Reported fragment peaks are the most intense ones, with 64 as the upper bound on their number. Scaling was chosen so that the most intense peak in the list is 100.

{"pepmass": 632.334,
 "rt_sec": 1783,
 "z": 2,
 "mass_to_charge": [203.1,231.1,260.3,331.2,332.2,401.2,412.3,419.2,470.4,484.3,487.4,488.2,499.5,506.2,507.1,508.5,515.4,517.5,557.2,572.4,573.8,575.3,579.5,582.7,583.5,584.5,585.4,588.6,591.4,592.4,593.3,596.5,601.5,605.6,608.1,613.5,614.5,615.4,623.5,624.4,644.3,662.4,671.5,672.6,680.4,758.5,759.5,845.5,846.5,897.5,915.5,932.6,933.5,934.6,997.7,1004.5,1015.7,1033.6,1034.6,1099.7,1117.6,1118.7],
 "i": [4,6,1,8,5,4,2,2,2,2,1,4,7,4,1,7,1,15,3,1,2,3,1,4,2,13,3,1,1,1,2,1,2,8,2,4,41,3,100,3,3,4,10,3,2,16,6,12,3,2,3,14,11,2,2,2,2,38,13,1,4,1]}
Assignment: VMTSSSSPGVALK
P(correct): 0.99
Mods: none | Chemical formula: C53H94N14O19S | Explained intensity: 73% | Protein: Ferredoxin/flavodoxin oxidoreductase,alpha subunit (CD630_01160, Q18CK8) | Species: Clostridioides difficile | Neutral mass: 1262.653 Da
Interpreted peaks: 203.1 (a2) | 231.1 (b2) | 260.3 (y2) | 331.2 (y3) | 332.2 (b3) | 401.2 (b4-H2O) | 419.2 (b4) | 470.4 (y5-NH3) | 487.4 (y5) | 488.2 (b5-H2O) | 506.2 (b5) | 507.1 (b5 M+1) | 517.5 (y11^2) | 575.3 (b6-H2O) | 584.5 (y6) | 585.4 (y6 M+1) | 593.3 (b6) | 623.5 (prec-H2O^2) | 662.4 (b7-H2O) | 671.5 (y7) | 672.6 (y7 M+1) | 680.4 (b7) | 758.5 (y8) | 845.5 (y9) | 846.5 (y9 M+1) | 932.6 (y10) | 933.5 (b10) | 934.6 (b10 M+1) | 1004.5 (b11) | 1033.6 (y11) | 1034.6 (y11 M+1) | 1117.6 (b12) | 1118.7 (b12 M+1)

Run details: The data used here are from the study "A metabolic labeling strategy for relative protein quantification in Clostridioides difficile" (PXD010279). Sample organism: Clostridioides difficile 630. Experimental condition: strain: 630Δerm; material: cells; extract: cytosolic protein fraction; medium: brain heart infusion (BHI) complex medium; time: late exponential phase; internal standard: 15N-labelled cells grown on 15N-CDCM. Proteins were digested with trypsin. Fragmentation by CID; spectra measured on LTQ Orbitrap Velos. Fragments were measured at unit resolution, so match them within 0.5 m/z.